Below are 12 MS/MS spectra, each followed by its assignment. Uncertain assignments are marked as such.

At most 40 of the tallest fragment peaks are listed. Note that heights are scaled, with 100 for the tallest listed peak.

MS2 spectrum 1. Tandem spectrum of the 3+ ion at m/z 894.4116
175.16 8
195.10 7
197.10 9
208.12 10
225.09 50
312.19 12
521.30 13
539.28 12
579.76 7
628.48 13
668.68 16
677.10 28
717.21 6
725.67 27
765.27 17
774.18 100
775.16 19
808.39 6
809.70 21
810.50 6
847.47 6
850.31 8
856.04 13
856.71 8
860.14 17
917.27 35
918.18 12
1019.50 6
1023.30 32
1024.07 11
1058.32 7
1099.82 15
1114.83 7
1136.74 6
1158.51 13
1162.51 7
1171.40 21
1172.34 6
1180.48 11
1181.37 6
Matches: none found

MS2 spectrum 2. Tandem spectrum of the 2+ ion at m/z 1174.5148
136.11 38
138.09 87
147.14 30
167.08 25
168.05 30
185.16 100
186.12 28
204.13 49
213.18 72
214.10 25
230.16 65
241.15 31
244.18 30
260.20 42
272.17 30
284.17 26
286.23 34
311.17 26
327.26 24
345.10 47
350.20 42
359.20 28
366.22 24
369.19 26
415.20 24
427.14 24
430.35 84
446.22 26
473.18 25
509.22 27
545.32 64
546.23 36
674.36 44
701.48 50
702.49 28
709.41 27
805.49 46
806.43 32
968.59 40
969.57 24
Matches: unknown

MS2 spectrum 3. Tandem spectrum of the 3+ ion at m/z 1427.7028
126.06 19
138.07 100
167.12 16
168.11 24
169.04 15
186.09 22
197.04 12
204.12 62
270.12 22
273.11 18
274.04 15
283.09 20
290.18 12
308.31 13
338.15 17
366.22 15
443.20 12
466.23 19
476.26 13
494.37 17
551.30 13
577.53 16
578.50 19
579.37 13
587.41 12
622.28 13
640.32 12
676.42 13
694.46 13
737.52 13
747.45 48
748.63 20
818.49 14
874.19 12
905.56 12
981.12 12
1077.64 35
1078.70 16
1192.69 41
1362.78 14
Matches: no reliable match

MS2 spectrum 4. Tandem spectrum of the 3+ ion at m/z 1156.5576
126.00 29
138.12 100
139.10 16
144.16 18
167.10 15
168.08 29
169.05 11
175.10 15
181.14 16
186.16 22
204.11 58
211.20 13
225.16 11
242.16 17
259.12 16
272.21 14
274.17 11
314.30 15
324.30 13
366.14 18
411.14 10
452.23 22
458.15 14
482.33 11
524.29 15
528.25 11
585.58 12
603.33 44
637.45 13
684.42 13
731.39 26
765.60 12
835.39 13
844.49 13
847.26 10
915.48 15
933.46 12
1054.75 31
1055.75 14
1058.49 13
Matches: no peptide assigned

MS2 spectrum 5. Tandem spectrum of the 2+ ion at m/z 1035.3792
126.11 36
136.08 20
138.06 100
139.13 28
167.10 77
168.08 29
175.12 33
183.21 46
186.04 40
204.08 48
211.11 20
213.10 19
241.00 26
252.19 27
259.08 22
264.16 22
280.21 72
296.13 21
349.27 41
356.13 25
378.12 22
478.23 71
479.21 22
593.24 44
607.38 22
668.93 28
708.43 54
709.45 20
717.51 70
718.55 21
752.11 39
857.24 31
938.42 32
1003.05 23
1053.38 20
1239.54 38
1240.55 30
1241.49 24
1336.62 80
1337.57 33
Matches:
1. EEPIS[+79.9663]PPGEDDDDDSSER picked at isotope +1	0.99
Stretches of unproven order: I4-S5, G8-E9, S15-E17
Assigned peaks: y1 (175.12); b2-H2O (241.00); b2 (259.08); b3 (356.13); y4 (478.23); y4 iso1 (479.21); y5 (593.24); y12++ (668.93); y6 (708.43); y6 iso1 (709.45); y13++ (717.51); y14-H3PO4++ (752.11); y15++ or y16-H3PO4++ (857.24); y8 (938.42); y9 (1053.38); y11 (1239.54); y11 iso1 (1240.55); y12 (1336.62); y12 iso1 (1337.57)

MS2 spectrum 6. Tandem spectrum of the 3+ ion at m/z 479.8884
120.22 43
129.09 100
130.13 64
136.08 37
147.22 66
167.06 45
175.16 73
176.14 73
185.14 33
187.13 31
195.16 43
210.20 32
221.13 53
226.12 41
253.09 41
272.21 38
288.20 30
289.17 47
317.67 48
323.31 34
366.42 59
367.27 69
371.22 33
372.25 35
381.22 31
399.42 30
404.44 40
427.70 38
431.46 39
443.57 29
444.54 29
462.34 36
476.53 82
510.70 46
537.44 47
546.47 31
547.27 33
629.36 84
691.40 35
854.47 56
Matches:
1. FTAS[+79.9663]PPKPQDGGR	0.95
Precursor error: -1.1 ppm | Stretches of unproven order: F1-S4, P6-K7, P8-D10
Assigned peaks: F immonium (120.22); y1 (175.16); a2 (221.13); y3 (289.17); y8++ (427.70); y9++ (476.53); y6 (629.36); y8 (854.47)

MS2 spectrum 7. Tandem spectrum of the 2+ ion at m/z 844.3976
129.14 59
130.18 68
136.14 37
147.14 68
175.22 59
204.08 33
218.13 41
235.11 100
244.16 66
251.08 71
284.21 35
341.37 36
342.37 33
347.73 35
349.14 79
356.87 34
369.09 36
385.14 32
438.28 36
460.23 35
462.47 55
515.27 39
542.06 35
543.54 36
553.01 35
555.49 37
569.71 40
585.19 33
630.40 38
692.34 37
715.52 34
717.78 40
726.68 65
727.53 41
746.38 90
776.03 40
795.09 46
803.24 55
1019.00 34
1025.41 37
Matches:
1. HPPGSSITNS[+79.9663]PALMAK	0.45
2. HPPGS[+79.9663]SITNSPALMAK	0.20
3. HPPGSS[+79.9663]ITNSPALMAK	0.20
4. HPPGSSIT[+79.9663]NSPALMAK	0.05
The site of the modification is ambiguous.
Assigned peaks (best match): y1-H2O (129.14); y1 (147.14); y2 (218.13); b2 (235.11); y3 (349.14); y5-H2O (515.27); y6 (630.40); y15++ (776.03); precursor-H3PO4++ (795.09)

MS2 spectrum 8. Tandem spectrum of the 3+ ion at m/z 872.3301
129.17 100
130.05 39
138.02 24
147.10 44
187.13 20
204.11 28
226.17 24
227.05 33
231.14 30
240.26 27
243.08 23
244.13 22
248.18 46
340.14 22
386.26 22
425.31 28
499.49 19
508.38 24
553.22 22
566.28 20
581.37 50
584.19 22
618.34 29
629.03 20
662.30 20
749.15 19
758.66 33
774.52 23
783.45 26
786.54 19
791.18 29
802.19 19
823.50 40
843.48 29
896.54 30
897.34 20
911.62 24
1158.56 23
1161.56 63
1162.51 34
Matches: no peptide assigned

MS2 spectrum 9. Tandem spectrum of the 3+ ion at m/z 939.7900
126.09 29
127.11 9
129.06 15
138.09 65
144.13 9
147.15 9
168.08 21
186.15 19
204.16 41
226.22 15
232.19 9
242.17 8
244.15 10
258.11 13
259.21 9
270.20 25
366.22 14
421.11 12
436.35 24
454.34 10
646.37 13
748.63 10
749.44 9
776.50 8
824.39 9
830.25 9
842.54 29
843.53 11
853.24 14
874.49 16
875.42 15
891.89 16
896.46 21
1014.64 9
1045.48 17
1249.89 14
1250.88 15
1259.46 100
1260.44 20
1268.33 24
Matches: unidentified

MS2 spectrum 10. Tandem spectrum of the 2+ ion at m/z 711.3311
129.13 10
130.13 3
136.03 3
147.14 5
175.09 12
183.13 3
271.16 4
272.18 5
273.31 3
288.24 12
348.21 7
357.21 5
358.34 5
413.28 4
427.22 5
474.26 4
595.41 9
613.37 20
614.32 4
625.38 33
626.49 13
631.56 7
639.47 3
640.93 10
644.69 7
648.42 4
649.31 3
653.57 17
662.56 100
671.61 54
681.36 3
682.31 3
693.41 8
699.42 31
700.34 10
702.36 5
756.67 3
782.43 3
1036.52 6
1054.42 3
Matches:
1. AAGGRET[+79.9663]PQGELR	0.99
Precursor error: +1.2 ppm | Stretches of unproven order: A1-R5, E6-T7, P8-Q9, G10-E11
Assigned peaks: y1 (175.09); b3-NH3 (183.13); y2-NH3 (271.16); y2 (288.24); b5 (413.28); y4 (474.26); b7-H3PO4 (625.38); b7-H3PO4 iso1 (626.49); precursor-H3PO4++ (662.56); y6-H2O (681.36); y6-NH3 (682.31); y6 (699.42); y6 iso1 (700.34); precursor-H2O++ (702.36); y7-H3PO4 (782.43); b11-H3PO4 (1036.52)

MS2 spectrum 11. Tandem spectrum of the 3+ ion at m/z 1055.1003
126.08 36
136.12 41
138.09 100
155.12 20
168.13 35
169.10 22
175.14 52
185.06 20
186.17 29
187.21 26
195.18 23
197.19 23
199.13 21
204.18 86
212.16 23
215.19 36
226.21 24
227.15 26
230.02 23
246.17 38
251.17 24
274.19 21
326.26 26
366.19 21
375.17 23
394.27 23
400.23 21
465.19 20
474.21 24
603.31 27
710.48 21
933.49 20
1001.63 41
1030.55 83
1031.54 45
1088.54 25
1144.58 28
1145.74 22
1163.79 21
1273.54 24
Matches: not identified

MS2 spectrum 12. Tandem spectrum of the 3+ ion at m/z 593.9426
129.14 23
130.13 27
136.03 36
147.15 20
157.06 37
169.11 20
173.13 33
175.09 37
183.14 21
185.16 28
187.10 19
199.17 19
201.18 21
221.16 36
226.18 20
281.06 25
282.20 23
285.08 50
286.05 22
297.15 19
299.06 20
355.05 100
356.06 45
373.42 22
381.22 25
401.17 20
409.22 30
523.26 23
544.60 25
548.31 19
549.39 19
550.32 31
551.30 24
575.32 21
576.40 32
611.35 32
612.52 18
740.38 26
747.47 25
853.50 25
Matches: not identified

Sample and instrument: Derived from Mus musculus. Acquisition instrument: Orbitrap Fusion Lumos. MS2 resolution: low (0.5 m/z tolerance).